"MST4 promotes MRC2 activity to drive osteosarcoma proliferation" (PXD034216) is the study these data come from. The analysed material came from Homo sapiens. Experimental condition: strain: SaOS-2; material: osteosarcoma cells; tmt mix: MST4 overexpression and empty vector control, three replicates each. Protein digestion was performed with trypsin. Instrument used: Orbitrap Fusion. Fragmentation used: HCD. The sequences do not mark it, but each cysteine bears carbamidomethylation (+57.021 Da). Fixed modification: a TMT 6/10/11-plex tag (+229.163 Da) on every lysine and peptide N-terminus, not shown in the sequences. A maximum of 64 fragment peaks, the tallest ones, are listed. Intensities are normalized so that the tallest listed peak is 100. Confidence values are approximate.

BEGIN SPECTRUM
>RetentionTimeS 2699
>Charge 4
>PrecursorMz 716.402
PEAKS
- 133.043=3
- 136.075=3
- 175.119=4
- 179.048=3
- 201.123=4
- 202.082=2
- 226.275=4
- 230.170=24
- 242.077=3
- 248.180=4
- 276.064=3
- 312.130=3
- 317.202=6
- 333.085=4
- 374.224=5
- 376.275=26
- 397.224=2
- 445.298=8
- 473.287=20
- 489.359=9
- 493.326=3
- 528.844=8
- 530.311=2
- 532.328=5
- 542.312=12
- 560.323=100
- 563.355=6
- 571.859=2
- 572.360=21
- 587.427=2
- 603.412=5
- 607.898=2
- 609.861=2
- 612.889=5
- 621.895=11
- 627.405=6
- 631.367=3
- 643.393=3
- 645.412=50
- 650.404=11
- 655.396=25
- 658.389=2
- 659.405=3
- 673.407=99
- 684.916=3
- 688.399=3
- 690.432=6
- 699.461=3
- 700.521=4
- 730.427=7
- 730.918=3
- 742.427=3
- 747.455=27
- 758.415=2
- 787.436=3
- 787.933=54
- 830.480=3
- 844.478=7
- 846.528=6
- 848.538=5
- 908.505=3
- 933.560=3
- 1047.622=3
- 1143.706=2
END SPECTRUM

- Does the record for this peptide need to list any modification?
  Nope.

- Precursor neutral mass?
  A neutral mass of 2861.579 Da follows from (m/z − 1.00728) × 4.

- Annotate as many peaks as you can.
  Imm-C(cam) at 133.043 | internal NS at 202.082 | intact tag at 230.170 | internal CD at 276.064 | internal GCD at 333.085 | y1 at 376.275 | y2 at 489.359 | b5++ at 493.326 | b6++ at 528.844 | b7-H2O++ at 563.355 | b7++ at 572.360 | b1 at 587.427 | b8-H2O++ at 612.889 | b8++ at 621.895 | b9++ at 650.404 | y4-NH3 at 673.407 | y4 at 690.432 | b10++ at 730.427 | y5 at 747.455 | b11++ at 787.933 | b12++ at 844.478 | y6 at 846.528 | b13++ at 908.505 | y7 at 933.560 | b7 at 1143.706

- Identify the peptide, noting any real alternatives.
  KLPTSASVGCDIQNSVGSNIK
Posterior probability: 0.99

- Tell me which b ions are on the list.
  b1, b5, b6, b7, b8, b9, b10, b11, b12 and b13.

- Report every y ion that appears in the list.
  y1, y2, y4, y5, y6 and y7.